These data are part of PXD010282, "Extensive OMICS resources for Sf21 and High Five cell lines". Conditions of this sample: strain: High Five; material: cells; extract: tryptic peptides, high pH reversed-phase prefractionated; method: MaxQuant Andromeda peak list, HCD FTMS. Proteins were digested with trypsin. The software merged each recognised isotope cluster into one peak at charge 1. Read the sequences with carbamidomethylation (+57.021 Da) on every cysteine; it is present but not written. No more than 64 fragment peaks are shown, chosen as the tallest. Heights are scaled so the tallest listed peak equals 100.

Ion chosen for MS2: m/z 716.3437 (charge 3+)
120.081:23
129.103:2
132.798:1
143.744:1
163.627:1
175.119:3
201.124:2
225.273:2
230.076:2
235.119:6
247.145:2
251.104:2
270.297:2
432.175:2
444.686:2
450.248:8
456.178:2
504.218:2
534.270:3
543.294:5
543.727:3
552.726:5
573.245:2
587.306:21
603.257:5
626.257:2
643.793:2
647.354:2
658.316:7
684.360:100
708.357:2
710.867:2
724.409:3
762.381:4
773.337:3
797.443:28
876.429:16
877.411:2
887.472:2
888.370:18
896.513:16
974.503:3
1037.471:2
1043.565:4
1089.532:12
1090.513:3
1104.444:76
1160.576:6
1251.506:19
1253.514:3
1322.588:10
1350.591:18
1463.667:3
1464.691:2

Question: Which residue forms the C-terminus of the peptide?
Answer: R, arginine.

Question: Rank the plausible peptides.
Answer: LRSADDDDTDFVLPHFQR (almost certain, 99%)

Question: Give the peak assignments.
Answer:
- F immonium, 120.081
- y1, 175.119
- PH internal, 235.119
- FV internal, 247.145
- b8 2+, 444.686
- y3, 450.248
- b5, 543.294
- b10-H2O 2+, 543.727
- b10 2+, 552.726
- y4, 587.306
- b11 2+, 626.257
- b6, 658.316
- y5, 684.360
- b7, 773.337
- y6, 797.443
- b8, 888.370
- y7, 896.513
- y8, 1043.565
- b10, 1104.444
- b11, 1251.506
- a12, 1322.588
- b12, 1350.591
- b13, 1463.667